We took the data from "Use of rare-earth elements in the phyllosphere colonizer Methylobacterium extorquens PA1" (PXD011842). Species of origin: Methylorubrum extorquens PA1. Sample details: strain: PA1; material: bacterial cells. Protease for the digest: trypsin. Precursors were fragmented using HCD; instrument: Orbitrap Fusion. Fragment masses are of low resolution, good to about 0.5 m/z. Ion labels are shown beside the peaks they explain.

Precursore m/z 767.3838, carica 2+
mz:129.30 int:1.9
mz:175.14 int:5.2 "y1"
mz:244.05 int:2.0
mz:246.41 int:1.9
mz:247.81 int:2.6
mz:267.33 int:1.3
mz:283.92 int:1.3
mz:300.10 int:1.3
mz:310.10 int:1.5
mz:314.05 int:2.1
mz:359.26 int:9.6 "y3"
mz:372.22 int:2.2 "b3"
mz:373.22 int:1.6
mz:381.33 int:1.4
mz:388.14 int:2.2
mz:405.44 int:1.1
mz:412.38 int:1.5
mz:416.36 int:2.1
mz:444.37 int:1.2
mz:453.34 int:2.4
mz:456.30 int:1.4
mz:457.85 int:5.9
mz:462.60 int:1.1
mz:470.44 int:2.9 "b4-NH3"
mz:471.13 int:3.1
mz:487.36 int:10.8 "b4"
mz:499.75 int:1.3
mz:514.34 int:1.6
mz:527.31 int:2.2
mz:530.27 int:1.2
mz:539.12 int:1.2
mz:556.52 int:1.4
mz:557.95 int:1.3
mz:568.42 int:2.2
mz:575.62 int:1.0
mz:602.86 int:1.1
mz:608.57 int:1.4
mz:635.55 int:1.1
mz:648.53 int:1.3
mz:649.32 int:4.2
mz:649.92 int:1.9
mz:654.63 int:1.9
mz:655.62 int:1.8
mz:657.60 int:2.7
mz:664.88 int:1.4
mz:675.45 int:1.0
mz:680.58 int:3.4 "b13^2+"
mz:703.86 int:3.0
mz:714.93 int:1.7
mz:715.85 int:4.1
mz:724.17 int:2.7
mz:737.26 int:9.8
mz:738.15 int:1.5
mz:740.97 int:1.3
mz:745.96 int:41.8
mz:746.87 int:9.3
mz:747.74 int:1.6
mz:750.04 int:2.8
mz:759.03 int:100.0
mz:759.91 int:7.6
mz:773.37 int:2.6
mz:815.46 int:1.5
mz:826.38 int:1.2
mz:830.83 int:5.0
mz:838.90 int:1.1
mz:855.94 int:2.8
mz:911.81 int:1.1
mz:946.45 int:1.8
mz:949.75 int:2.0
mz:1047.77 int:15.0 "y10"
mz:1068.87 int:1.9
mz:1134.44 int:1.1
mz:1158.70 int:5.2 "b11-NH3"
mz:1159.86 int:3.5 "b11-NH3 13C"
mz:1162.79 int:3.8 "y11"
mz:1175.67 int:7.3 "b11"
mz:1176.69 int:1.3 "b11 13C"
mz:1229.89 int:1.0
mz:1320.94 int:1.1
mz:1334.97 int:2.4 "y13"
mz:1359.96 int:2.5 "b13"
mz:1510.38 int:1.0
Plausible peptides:
1) [Carbamyl]-RTADTVQGSTDLAR - favoured, 80%